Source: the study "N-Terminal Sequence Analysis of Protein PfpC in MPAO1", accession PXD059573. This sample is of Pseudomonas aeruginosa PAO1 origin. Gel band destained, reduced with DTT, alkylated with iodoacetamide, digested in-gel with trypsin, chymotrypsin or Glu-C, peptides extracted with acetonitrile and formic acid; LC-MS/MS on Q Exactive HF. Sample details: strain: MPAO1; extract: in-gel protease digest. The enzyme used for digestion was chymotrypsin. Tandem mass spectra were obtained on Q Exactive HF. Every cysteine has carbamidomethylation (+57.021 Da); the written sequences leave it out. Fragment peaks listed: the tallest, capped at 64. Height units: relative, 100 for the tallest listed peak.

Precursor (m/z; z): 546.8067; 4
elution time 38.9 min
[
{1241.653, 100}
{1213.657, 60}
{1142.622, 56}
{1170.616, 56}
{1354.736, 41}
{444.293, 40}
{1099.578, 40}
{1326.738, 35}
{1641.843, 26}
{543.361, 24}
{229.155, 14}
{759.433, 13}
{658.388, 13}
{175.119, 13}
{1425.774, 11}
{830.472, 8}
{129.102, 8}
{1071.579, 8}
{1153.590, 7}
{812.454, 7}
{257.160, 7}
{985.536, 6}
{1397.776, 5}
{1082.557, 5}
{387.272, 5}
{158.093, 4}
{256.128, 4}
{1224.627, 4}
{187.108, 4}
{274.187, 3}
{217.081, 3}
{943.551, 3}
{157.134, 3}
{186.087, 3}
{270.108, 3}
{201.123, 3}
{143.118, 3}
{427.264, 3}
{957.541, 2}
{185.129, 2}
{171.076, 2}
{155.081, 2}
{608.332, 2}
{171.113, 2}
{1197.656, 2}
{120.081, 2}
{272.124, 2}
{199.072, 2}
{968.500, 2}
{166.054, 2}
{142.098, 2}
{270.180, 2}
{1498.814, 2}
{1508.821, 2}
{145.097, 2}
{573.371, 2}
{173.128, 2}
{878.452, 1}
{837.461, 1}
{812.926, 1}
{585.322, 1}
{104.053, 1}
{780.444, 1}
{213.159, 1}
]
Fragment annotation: 104.053: Imm-M, 143.118: int GI-CO, 157.134: int AL-CO, 158.093: y1-NH3, 171.113: int GI, 175.119: y1, 185.129: int AL, 186.087: int NA, 199.072: int TD-H2O, 213.159: int IV, 217.081: int TD, 257.160: y2-NH3, 270.180: int VGI, 272.124: int DVG, 274.187: y2, 387.272: y3, 427.264: y4-NH3, 444.293: y4, 543.361: y5, 658.388: y6, 759.433: y7, 780.444: b8-NH3, 830.472: y8, 837.461: b9-NH3, 943.551: y9, 957.541: a10, 968.500: b10-NH3, 985.536: b10, 1071.579: a11, 1082.557: b11-NH3, 1099.578: b11, 1142.622: a12, 1153.590: b12-NH3, 1170.616: b12, 1213.657: a13, 1224.627: b13-NH3, 1241.653: b13, 1326.738: a14, 1354.736: b14, 1397.776: a15, 1425.774: b15, 1508.821: b16-H2O, 1641.843: b17
Peptide candidates:
* SGGIRRVAGMNAALATDVGIVR	99%
Modifications: none; Mass error: +0.9 ppm; Share of listed intensity explained: 90%; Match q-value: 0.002; Source protein: Putative 2C-like protein phosphatase (PA4673.14, C6JW52); Location: 24-45; Taxon: Pseudomonas aeruginosa